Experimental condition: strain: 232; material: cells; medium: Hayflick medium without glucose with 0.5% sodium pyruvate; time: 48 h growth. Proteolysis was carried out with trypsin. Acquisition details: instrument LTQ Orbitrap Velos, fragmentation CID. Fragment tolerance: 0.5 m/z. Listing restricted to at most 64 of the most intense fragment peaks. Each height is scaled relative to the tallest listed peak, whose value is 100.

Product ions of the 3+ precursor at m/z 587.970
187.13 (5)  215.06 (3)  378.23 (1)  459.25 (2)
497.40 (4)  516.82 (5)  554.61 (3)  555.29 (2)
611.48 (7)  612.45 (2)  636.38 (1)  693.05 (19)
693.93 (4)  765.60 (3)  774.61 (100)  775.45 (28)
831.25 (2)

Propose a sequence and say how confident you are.
TLYYLDFHHLPQSK (0.99)

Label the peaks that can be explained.
y12++ at 774.61; y11++ at 693.05; y10++ at 611.48; a2 at 187.13; y12+++ at 516.82; y8++ at 497.40; b2 at 215.06; y4 at 459.25; b3 at 378.23

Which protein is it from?
PB1 domain-containing protein (mhp683, Q5ZZM4, Mesomycoplasma hyopneumoniae), residues 627 to 640.

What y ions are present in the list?
y4, y8, y10, y11 and y12.